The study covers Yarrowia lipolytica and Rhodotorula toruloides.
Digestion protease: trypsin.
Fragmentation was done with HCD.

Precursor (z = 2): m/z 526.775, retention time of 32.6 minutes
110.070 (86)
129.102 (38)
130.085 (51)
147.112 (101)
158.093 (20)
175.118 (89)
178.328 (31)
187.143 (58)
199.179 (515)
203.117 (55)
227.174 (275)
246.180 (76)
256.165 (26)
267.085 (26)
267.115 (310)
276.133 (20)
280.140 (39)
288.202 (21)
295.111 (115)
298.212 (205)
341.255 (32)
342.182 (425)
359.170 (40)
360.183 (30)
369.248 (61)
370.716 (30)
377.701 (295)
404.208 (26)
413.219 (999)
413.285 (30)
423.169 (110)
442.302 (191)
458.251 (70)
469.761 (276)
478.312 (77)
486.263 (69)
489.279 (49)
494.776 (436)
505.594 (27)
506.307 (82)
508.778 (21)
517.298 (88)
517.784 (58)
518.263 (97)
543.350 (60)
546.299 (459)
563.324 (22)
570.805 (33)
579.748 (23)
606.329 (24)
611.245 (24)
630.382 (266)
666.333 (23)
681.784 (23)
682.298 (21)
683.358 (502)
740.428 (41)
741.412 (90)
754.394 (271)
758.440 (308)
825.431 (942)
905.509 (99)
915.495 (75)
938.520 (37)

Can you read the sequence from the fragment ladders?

The uncharged mass of the precursor at m/z 526.775 (2+) is 1051.535 Da.

y ladder (C-terminus first), start = water + proton (19.018):
y1 147.112: +128.094 = K
y2 246.180: +99.068 = V
y4 442.302: +196.122 = a mass that would fit P + V
y5 543.350: +101.048 = T
y6 630.382: +87.032 = S
y7 758.440: +128.058 = Q
y8 905.509: +147.069 = F
MH+ exceeds the last y ion by 147.03, corresponding to M(+15.99)

b ions in order from the N-terminus, measured from a proton (1.007):
b2 295.111: +294.104 = a mass that would fit F + M(+15.99), or M + Y
b3 423.169: +128.058 = Q
b5 611.245: +188.076 = a mass that would fit G + M, or S + T

What the steps support is M[+15.9949]FQST[gap 196.122]VK; they leave the rest open.

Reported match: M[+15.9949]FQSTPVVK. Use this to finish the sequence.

PV accounts for the 196.122 gap (calc. 196.121).
The whole peptide comes to 1051.537 Da, against 1051.535 measured.

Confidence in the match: very high, 99%
Assigned peaks:
494.776 p-CH4SO++
267.115 a2
758.440 y7
630.382 y6
442.302 y4
295.111 b2
423.169 b3
147.112 y1
905.509 y8
518.263 p-NH3++
741.412 y7-NH3
246.180 y2
543.350 y5
130.085 y1-NH3
740.428 y7-H2O
359.170 b3-CH4SO
129.102 y1-H2O
370.716 y7-H2O++
611.245 b5